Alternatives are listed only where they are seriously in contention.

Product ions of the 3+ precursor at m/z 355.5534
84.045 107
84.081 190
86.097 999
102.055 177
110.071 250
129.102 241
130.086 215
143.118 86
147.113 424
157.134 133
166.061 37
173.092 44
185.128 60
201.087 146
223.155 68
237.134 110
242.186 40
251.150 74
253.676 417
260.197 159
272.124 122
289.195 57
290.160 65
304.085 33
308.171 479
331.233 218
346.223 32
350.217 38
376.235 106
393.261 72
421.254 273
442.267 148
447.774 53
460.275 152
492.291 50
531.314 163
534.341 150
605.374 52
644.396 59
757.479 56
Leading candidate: AVHILAEALK
Confidence: high, 99%
PTMs: none
Elemental formula: C49H85N13O13
Theoretical neutral mass: 1063.6390 Da
Backbone bonds with an ion: 8 of 9
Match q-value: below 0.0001
Precursor neutral mass: 1063.638 Da
Stretches of unproven order: A1-V2
Peak labels: 147.113 [y_1], 260.197 [y_2], 331.233 [y_3], 460.275 [y_4], 531.314 [y_5], 644.396 [y_6], 757.479 [y_7], 447.774 [y_8++], 308.171 [b_3], 421.254 [b_4], 534.341 [b_5], 605.374 [b_6], 129.102 [y_1-H2O], 130.086 [y_1-NH3], 242.186 [y_2-H2O], 442.267 [y_4-H2O], 290.160 [b_3-H2O], 143.118 [a_2], 393.261 [a_4], 157.134 [int(LA-CO)], 173.092 [int(AE-CO)], 185.128 [int(LA)], 201.087 [int(AE)], 223.155 [int(HI-CO)], 237.134 [int(VH)], 251.150 [int(HI)], 272.124 [int(AEA)], 350.217 [int(VHI)], 84.045 [imm. E-H2O], 84.081 [imm. K-NH3], 86.097 [imm. L/I], 102.055 [imm. E], 110.071 [imm. H]

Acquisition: The sample under study is from Maribacter sp. MAR_2009_72. The sample: strain: MAR_2009_72 (DSM 29384); material: cells; medium: HaHa_100V with 0.3 g/L casamino acids; treatment: galactose; dose: 2 g/L; time: harvest at OD600 0.25. Proteolysis was carried out with trypsin. The peptide ions were fragmented by HCD; the mass spectrometer was Q Exactive HF.